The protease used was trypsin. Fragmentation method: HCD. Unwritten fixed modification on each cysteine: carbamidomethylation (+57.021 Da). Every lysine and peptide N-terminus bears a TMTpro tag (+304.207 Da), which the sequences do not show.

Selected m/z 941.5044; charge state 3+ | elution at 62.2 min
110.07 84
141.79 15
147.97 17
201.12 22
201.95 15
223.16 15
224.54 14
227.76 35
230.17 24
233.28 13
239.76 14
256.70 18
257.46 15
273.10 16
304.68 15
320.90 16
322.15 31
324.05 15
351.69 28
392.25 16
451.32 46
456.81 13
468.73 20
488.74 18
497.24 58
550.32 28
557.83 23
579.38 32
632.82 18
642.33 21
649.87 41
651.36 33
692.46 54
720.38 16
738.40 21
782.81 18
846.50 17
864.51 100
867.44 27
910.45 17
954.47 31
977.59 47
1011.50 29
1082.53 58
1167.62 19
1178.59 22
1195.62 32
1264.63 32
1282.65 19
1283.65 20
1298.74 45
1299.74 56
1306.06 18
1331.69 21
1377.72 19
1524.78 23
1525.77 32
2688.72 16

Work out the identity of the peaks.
{"451.32": "y1", "579.38": "y2", "692.46": "y3", "864.51": "y5", "977.59": "y6", "557.83": "y7 2+", "1298.74": "y9", "649.87": "y9 2+", "392.25": "b1", "550.32": "b3", "651.36": "b4", "738.40": "b5", "867.44": "b6", "954.47": "b7", "1011.50": "b8", "1082.53": "b9", "1195.62": "b10", "1282.65": "b11", "1524.78": "b13", "846.50": "y5-H2O", "720.38": "b5-H2O", "1264.63": "b11-H2O", "1377.72": "b12-H2O", "1167.62": "a10", "201.12": "internal LS", "322.15": "internal PSH", "110.07": "immonium H", "1283.65": "b11 isotope", "1299.74": "y9 isotope", "1525.77": "b13 isotope"}

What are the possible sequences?
SGTTSESGALSLEPSHIGDLQK - 0.99

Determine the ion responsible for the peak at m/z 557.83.
m/z 557.83 represents y7 2+, namely the last 7 residues (HIGDLQK), charge 2+.

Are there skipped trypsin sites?
There are none.